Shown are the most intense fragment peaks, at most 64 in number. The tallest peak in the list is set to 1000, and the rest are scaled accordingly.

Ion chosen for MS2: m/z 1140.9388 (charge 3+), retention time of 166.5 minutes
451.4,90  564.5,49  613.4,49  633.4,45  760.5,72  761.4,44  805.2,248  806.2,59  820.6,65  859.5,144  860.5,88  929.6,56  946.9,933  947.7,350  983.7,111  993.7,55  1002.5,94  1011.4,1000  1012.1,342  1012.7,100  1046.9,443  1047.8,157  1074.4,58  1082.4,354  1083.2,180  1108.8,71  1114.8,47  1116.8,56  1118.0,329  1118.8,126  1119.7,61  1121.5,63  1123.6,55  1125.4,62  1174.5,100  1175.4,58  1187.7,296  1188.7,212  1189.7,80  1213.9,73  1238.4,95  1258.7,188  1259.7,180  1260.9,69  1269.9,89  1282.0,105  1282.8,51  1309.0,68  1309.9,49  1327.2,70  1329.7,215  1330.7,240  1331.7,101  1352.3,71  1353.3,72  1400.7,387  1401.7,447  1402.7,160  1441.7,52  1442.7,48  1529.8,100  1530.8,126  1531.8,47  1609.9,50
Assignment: (ac)-SLVAEAFVSQIAAAEPWPENATLYQQLK(tmtpro)
Match confidence: 99%
Modified residues: acetylation on the N-terminus and a TMTpro tag on K28 | Molecular formula: C151[13C]7H243N35[15N]2O47 | Calculated monoisotopic mass: 3419.7938 Da | Precursor error: +0.2 ppm | Intensity explained: 60% | Cleavages seen: 14 of 27 | Species: Homo sapiens | Precursor neutral mass: 3419.795 Da | Stretches of unproven order: S1-A6, P16-L23
Peak identities: 451.4 is y1, 564.5 is y2, 613.4 is b6, 760.5 is b7, 761.4 is b7 iso1, 805.2 is y11 2+ or b16-H2O 2+, 820.6 is y4, 859.5 is b8, 860.5 is b8 iso1, 946.9 is y13 2+ or b18-H2O 2+, 983.7 is y5, 1011.4 is y14 2+, 1046.9 is y15 2+, 1082.4 is y16 2+, 1108.8 is y17-H2O 2+, 1118.0 is y17 2+, 1174.5 is y18 2+, 1187.7 is b11, 1188.7 is b11 iso1, 1238.4 is y19 2+, 1258.7 is b12, 1259.7 is b12 iso1, 1282.0 is y20 2+, 1329.7 is b13, 1400.7 is b14, 1529.8 is b15, 1609.9 is b16-NH3

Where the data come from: Organism: Homo sapiens. Experimental condition: strain: HEK293T; material: cultured cells; extract: AHA-labelled newly synthesized proteins, streptavidin enrichment. Digestion of the proteins employed trypsin. The spectra come from Orbitrap Fusion Lumos, and fragmentation was by CID. Low-resolution MS/MS; allow 0.5 m/z on fragment masses.